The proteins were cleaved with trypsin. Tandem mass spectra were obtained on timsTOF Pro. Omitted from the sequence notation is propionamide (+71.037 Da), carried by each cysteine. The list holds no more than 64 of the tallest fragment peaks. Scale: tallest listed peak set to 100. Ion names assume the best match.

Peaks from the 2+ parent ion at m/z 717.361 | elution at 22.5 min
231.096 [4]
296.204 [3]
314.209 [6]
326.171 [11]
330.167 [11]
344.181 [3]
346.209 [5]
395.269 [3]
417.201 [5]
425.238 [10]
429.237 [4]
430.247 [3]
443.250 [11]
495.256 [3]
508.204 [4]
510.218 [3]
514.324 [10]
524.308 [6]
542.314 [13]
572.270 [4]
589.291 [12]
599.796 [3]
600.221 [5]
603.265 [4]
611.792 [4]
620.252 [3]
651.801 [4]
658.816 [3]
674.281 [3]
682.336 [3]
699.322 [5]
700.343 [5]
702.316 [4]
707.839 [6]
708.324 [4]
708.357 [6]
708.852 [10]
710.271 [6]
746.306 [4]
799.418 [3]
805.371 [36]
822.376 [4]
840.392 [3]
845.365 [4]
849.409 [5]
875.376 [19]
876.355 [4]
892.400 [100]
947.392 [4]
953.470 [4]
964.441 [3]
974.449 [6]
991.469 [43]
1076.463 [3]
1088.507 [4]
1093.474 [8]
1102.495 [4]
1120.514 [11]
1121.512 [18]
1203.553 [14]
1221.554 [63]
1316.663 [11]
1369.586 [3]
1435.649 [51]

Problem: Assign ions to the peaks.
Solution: 892.400 y8, 1221.554 y11, 991.469 y9, 805.371 y7, 875.376 y8-NH3, 1203.553 y11-H2O, 542.314 b5, 589.291 y5, 326.171 internal-LTE-H2O, 330.167 internal-TEV, 1120.514 y10, 443.250 b4, 708.852 p-NH3^2, 514.324 a5, 425.238 b4-H2O, 524.308 b5-H2O, 708.357 p-H2O^2, 974.449 y9-NH3, 314.209 b3, 417.201 internal-TEVS, 346.209 y3, 1088.507 b10, 1102.495 y10-H2O, 231.096 internal-TE, 572.270 y5-NH3, 658.816 y12-H2O^2, 344.181 internal-LTE

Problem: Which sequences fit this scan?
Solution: VLTEVSSENEAQK (prob. 0.99)

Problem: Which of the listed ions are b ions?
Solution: b3, b4, b5 and b10.

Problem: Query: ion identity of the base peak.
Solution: m/z 892.400 is labelled y8, which refers to the last 8 residues (SSENEAQK), charge 1+.